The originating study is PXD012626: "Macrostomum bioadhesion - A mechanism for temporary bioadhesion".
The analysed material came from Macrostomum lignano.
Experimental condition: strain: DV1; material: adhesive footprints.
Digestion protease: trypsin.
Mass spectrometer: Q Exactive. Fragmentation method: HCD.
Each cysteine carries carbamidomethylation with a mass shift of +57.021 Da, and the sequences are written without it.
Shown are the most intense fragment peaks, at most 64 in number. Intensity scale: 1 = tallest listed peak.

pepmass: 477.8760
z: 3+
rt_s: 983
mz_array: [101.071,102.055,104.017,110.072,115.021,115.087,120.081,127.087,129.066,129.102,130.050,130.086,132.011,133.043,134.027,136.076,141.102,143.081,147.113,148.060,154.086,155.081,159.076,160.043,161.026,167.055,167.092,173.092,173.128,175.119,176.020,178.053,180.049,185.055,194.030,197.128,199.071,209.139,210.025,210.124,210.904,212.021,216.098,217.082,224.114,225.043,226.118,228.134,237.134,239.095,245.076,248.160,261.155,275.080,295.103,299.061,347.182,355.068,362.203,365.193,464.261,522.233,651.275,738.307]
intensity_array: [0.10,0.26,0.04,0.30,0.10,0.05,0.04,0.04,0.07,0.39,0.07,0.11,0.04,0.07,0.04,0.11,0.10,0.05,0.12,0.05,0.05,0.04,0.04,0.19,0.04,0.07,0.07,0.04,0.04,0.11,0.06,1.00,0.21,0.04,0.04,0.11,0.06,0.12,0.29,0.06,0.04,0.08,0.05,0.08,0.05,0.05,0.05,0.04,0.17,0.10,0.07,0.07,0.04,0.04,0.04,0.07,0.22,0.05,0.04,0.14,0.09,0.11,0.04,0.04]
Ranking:
- HVQVDDSECNTK (confidence 99%)
Precursor error: -2.4 ppm; Measured neutral mass: 1430.606 Da
Fragment assignments:
ion	m/z
y1+	147.113
y2+	248.160
y3+	362.203
y4+	522.233
y5+	651.275
y6+	738.307
b2+	237.134
b3+	365.193
b4+	464.261
y1-H2O+	129.102
y1-NH3+	130.086
y3-NH3++	173.092
b3-H2O+	347.182
a2+	209.139
immonium Q	101.071
immonium E	102.055
immonium H	110.072
immonium C(cam)	133.043